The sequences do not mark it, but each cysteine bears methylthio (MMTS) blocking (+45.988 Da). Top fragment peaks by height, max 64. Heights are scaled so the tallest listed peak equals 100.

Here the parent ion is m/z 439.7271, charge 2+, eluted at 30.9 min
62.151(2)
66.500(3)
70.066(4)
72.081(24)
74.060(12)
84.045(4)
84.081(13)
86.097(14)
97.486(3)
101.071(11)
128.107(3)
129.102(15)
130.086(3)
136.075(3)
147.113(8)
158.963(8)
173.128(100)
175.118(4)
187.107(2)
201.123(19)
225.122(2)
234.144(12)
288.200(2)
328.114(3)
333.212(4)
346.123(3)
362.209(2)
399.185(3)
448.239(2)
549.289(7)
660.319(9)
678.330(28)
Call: TVETDVSK
ID confidence: confident, 99%
Modifications: none | Elemental formula: C36H63N9O16 | Mass error: +0.4 ppm | Share of listed intensity explained: 80% | Bonds covered: 6 of 7 | From protein: Uncharacterized protein YGR122W (YGR122W, P53272) | Protein positions: 354-361 | Observed mass: 877.440 Da
Ion assignments:
ion	m/z
immonium V	72.081
a(1)	74.060
immonium E-H2O	84.045
immonium K-NH3	84.081
y(1)-H2O	129.102
y(1)-NH3	130.086
y(1)	147.113
a(2)	173.128
VS internal	187.107
b(2)	201.123
y(2)	234.144
ETD-H2O internal	328.114
y(3)	333.212
ETD internal	346.123
y(4)	448.239
y(5)	549.289
y(6)-H2O	660.319
y(6)	678.330

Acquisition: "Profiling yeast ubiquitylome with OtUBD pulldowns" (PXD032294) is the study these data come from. This sample is of Saccharomyces cerevisiae origin. The digest was prepared with trypsin. Instrument of acquisition: Q Exactive.